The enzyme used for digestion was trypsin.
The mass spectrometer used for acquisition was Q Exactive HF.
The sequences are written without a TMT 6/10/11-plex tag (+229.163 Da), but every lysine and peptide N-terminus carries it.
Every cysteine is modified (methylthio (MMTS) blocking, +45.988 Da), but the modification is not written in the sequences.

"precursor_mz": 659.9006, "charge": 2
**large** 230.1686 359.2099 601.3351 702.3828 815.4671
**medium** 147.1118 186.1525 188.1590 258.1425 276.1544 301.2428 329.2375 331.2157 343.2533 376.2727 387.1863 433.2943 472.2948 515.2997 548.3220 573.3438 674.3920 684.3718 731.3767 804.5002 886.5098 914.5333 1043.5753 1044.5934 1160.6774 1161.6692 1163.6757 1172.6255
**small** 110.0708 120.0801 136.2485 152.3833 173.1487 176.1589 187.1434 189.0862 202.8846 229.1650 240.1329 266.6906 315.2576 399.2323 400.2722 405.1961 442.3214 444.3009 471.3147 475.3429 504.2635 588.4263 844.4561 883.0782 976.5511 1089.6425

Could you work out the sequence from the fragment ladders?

Precursor (2+) at m/z 659.9006: neutral mass 1317.787 Da.

b series from the N-terminal end, starting value H+ (1.007):
b1 331.2157: +330.2084 = T with the terminal +229.16
b2 444.3009: +113.0852 = L/I
b3 573.3438: +129.0429 = E
b4 702.3828: +129.0390 = E
b5 815.4671: +113.0843 = L/I
b6 886.5098: +71.0427 = A
Delta (MH+ - H2O - last b): 414.27 = maybe G + K(+229.16); order not shown

Partial sequence: TLEELA[414.27]. Mass does not tell L from I, so L stands for either.

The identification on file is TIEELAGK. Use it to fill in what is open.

GK[TMT6plex] accounts for the 414.27 gap (calc. 414.279).
Whole peptide: calculated 1317.791 Da, measured 1317.787.

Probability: 0.99
Fragment assignments:
* 230.1686 = intact tag
* 331.2157 = b1
* 376.2727 = y1
* 433.2943 = y2
* 444.3009 = b2
* 573.3438 = b3
* 674.3920 = a4
* 684.3718 = b4-H2O
* 702.3828 = b4
* 815.4671 = b5
* 886.5098 = b6